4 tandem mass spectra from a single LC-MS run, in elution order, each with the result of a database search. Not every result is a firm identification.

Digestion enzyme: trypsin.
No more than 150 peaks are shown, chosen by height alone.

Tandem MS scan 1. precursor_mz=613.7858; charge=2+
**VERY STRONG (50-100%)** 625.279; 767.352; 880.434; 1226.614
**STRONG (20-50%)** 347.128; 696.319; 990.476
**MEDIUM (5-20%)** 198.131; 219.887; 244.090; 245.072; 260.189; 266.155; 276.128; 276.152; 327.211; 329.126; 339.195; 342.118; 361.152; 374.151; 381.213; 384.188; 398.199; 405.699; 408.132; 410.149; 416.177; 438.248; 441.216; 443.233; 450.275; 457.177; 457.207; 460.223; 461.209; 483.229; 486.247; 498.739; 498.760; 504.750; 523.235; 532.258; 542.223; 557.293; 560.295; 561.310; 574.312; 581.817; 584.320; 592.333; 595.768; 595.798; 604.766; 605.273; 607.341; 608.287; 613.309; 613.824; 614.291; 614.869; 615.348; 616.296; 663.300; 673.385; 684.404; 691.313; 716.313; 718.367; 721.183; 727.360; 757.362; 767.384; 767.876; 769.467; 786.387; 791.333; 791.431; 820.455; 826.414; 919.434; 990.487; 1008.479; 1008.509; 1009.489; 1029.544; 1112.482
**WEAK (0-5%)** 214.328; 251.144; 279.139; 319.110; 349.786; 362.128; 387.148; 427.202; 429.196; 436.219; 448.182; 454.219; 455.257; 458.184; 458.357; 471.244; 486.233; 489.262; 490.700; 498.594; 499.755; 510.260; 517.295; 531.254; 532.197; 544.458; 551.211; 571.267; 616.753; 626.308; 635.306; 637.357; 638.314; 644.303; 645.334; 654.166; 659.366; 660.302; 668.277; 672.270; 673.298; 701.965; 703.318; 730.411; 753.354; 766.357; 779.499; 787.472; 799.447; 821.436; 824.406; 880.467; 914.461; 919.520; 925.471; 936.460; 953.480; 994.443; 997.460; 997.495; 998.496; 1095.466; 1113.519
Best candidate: SMQIAADQ[+0.9840]YAK
Conf.: 95%
Ions assigned:
mz,ion
329.126,b3-H2O+
381.213,y3+
384.188,y7++
387.148,int. AADQ[+0.9840]
460.223,b4+
504.750,y9++
510.260,y4+
531.254,b5+
625.279,y5+
696.319,y6+
767.352,y7+
880.434,y8+
990.487,y9-H2O+
1008.509,y9+

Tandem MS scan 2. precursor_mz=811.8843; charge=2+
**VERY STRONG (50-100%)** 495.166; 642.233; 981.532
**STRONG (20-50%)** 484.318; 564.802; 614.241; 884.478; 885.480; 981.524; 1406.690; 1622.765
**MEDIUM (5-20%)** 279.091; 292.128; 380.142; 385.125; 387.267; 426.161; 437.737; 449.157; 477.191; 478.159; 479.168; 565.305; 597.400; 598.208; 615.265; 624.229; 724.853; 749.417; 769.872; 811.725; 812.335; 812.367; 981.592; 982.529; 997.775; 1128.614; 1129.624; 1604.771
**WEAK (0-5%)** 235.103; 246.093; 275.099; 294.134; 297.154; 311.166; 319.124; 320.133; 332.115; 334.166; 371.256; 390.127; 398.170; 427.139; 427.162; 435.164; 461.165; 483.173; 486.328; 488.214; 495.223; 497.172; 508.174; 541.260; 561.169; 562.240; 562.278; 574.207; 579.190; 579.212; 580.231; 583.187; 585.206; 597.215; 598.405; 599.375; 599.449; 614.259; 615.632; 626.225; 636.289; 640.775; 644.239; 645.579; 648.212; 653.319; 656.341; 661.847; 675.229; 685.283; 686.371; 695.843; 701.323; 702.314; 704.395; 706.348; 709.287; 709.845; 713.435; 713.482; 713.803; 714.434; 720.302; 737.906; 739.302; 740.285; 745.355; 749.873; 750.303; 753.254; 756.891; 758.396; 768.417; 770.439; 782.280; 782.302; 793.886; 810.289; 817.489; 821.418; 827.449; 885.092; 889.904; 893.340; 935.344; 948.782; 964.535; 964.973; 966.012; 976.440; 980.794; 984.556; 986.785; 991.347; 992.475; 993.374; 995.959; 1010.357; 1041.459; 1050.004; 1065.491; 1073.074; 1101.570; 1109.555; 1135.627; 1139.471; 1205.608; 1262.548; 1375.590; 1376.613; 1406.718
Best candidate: SEYDFPGDDIPVIR
Conf.: 99%
Ions assigned:
mz,ion
380.142,b3+
387.267,y3+
426.161,int. YDF
427.162,int. YDF 13C
484.318,y4+
495.166,b4+
564.802,y10++
565.305,y10++ 13C
597.400,y5+
598.405,y5+ 13C
614.241,a5+
624.229,b5-H2O+
642.233,b5+
739.302,b6+
827.449,y7+
884.478,y8+
885.480,y8+ 13C
893.340,b8-H2O+
981.532,y9+
982.529,y9+ 13C
1128.614,y10+
1406.690,y12+
1622.765,prec+

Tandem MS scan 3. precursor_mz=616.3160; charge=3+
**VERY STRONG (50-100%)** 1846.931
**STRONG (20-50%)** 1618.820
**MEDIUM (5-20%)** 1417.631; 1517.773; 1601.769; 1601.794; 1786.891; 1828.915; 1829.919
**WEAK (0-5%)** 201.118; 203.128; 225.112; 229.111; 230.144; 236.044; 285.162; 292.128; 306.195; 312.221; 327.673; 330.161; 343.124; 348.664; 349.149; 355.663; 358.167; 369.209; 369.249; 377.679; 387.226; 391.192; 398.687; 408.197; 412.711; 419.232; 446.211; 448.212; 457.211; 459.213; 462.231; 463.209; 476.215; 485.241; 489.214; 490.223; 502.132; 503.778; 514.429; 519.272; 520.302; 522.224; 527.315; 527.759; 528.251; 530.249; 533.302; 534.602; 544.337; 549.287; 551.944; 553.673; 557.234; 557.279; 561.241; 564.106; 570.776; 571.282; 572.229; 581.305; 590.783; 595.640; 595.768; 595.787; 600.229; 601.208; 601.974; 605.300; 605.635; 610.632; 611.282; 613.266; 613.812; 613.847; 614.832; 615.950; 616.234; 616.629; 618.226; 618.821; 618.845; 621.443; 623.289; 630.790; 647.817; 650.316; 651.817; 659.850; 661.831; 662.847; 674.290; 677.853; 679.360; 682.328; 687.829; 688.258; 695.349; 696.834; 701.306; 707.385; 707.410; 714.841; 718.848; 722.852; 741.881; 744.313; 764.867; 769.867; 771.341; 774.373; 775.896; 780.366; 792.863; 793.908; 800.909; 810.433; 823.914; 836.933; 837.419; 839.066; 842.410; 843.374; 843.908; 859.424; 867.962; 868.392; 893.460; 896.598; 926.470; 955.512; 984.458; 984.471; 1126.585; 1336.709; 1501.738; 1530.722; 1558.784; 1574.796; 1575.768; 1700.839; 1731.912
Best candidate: DLTYQVVLGEYNLAVK plus a sodium ion in place of a proton (+21.982 Da), site not determined
Conf.: 90%
Ions assigned:
mz,ion
201.118,a2+
312.221,int. VVL
330.161,b3+
391.192,int. YQV
462.231,int. YNLA
527.315,y5-NH3+
544.337,y5+
610.632,prec-NH3+++
800.909,y14-H2O++
1336.709,y12-H2O+
1417.631,b12+
1517.773,y13+
1530.722,b13+
1601.769,b14+
1601.794,y14-NH3+
1618.820,y14+
1700.839,b15+
1731.912,y15+
1846.931,prec+

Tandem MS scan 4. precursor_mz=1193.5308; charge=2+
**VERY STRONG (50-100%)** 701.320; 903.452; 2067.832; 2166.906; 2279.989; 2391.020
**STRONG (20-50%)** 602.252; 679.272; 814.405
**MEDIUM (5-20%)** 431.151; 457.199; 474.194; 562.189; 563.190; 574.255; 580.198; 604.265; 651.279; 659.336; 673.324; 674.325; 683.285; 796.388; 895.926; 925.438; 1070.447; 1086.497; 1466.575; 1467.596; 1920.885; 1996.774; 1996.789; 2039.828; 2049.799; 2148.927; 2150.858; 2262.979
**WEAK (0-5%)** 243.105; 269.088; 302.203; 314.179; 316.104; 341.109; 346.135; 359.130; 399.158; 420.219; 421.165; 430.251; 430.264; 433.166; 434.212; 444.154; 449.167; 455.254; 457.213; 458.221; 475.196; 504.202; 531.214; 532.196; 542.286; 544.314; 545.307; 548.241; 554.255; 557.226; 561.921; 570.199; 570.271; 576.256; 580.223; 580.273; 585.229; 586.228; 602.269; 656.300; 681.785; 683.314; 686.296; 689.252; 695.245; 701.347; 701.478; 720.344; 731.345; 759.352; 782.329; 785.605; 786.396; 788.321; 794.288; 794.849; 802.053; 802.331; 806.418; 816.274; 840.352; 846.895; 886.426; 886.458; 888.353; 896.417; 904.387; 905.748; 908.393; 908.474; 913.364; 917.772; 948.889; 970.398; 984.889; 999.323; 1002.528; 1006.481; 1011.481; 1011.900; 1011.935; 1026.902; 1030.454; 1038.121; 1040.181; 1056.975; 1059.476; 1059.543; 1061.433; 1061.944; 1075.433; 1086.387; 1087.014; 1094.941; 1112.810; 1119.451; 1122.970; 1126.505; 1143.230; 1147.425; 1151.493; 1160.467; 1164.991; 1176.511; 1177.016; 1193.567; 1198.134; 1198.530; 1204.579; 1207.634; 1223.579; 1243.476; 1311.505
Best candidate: QSYSMVDDTHYGVPFDNGAVIA
Conf.: 55%
Ions assigned:
mz,ion
302.203,y3+
430.264,y5+
449.167,b4-NH3+
474.194,int. PFDN
475.196,int. PFDN 13C
544.314,y6+
580.198,b5-NH3+
602.252,int. PFDNGA
659.336,y7+
679.272,b6-NH3+
782.329,b14-NH3++
794.288,b7-NH3+
806.418,y8+
886.426,y9-NH3+
903.452,y9+
913.364,b16-NH3++
970.398,b17-NH3++
1002.528,y10+
1059.543,y11+
1147.425,b10-NH3+
1204.579,y12-H2O+
1466.575,b13-NH3+
1920.885,y18+
1996.789,b18-NH3+
2067.832,b19-NH3+
2166.906,b20-NH3+
2279.989,b21-NH3+